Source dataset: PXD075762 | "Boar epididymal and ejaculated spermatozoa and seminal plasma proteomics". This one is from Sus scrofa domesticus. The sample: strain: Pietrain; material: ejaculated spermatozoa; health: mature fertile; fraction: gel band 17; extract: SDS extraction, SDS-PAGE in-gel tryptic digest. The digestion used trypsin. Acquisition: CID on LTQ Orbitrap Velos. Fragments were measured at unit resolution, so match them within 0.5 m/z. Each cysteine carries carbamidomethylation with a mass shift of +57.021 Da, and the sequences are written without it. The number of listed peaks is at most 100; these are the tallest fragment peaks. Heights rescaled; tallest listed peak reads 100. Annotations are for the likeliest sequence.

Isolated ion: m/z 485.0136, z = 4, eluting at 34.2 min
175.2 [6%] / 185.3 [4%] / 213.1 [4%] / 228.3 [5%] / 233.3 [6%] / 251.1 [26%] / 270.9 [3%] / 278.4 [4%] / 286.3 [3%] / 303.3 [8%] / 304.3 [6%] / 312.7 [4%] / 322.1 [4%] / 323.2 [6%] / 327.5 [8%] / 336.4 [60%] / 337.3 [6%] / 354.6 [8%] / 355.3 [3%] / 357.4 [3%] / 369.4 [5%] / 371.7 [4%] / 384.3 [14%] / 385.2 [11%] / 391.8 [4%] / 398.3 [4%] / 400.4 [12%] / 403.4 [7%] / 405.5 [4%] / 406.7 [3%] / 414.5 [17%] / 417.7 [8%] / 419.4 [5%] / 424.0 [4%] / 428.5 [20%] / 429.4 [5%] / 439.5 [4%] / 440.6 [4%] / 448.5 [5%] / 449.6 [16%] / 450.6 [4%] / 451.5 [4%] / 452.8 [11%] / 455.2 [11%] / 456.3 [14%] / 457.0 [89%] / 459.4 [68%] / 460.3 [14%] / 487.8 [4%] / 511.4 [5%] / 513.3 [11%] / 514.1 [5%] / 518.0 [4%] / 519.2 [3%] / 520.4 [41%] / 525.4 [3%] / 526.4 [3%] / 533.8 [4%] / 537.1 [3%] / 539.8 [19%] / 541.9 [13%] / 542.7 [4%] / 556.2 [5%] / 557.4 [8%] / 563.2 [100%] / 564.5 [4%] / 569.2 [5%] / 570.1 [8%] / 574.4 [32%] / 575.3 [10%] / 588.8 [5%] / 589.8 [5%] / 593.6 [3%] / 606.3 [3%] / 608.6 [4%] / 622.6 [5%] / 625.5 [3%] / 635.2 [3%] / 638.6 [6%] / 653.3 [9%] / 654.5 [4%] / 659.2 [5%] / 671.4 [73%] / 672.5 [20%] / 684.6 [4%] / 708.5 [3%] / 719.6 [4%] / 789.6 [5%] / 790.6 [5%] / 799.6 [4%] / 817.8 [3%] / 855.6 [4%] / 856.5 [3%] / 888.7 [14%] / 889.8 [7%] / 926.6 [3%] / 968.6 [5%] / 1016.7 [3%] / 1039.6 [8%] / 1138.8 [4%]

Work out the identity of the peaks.
y1: 175.2
b2: 251.1
y2: 303.3
b3: 322.1
y6²⁺: 336.4
b6²⁺: 354.6
y3-H2O: 384.3
y7²⁺: 400.4
b7²⁺: 428.5
y4: 459.4
y4 isotope: 460.3
b9²⁺: 520.4
y14³⁺ or b15-H2O³⁺: 539.8
y10²⁺: 541.9
y15³⁺: 563.2
y5: 574.4
y5 isotope: 575.3
y6-H2O: 653.3
y6: 671.4
y6 isotope: 672.5
b6: 708.5
b7: 855.6
b8: 968.6
b9: 1039.6

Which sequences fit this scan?
[Acetyl]-AHAERTFIAVKPDGVQR
Confidence: 99%

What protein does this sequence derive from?
Nucleoside diphosphate kinase B (NME2, Q2EN76), residues 2 to 18; number of other genes with the same peptide: 3.

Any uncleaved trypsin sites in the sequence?
The peptide has 1, after R5.